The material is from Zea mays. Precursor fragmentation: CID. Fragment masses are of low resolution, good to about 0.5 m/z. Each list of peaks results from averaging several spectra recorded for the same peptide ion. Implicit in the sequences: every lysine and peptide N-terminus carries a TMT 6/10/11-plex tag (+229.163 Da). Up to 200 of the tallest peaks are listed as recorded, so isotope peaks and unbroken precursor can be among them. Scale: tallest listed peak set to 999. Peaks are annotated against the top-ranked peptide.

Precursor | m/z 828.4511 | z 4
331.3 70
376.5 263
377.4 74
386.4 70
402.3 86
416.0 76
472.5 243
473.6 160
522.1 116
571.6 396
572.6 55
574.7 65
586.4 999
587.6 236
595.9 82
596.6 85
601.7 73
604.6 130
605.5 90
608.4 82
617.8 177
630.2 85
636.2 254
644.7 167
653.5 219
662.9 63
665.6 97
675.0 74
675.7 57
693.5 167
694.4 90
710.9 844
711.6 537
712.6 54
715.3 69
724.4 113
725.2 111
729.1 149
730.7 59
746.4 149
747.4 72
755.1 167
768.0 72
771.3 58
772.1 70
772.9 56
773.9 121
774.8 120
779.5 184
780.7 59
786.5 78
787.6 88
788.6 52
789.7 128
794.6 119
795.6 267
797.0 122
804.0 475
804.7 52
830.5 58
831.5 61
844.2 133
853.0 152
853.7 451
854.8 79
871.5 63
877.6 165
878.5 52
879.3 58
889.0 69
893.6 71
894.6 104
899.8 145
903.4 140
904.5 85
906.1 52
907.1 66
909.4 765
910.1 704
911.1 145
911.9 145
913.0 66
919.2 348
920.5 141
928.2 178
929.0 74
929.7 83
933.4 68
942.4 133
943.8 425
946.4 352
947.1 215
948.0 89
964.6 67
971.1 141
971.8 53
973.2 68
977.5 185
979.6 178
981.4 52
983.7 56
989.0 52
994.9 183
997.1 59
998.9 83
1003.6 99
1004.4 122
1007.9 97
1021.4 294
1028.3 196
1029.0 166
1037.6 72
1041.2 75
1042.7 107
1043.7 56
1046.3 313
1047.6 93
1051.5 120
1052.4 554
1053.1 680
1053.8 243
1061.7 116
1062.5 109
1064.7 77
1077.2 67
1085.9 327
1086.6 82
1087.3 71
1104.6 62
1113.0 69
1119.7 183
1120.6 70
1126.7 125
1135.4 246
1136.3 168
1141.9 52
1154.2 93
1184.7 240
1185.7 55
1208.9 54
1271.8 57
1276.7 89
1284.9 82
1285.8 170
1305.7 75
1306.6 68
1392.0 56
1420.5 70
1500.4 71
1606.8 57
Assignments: 376.5 y1 +K, 586.4 y3 +PL, 943.8 y4 +K, 1042.7 y5 +V, 522.1 y5 2+, 1141.9 y6 +V, 571.6 y6 2+, 729.1 y8 2+ +WE, 946.4 y12 2+, 1003.6 y13 2+ +D, 331.3 b1 +T, 402.3 b2 +A, 693.5 b5 +AYG, 830.5 b6 +H, 977.5 b7 +F, 595.9 b9 2+ +GR, 1305.7 b10 +D, 653.5 b10 2+, 710.9 b11 2+ +D, 746.4 b12 2+ +A, 1606.8 b13 +D, 804.0 b13 2+, 877.6 b14 2+ +F, 928.2 b15 2+ +T, 1021.4 b16 2+ +W, 1085.9 b17 2+ +E, 1135.4 b18 2+ +V, 1184.7 b19 2+ +V, 909.4 b20 3+ +K, 919.2 b15-H2O 2+, 472.5 y4 2+ or y2-NH3, 377.4 y1 M+1, 587.6 y3 M+1, 694.4 b5 M+1, 1043.7 y5 M+1, 1306.6 b10 M+1
Match: TAAYGHFGRDDADFTWEVVKPLK, near certain
Modifications: only the fixed ones
Elemental formula: C145[13C]12H235N34[15N]3O41
Matched intensity: 38%
Residues whose order the peaks leave open: A3-G5, G8-R9, P21-L22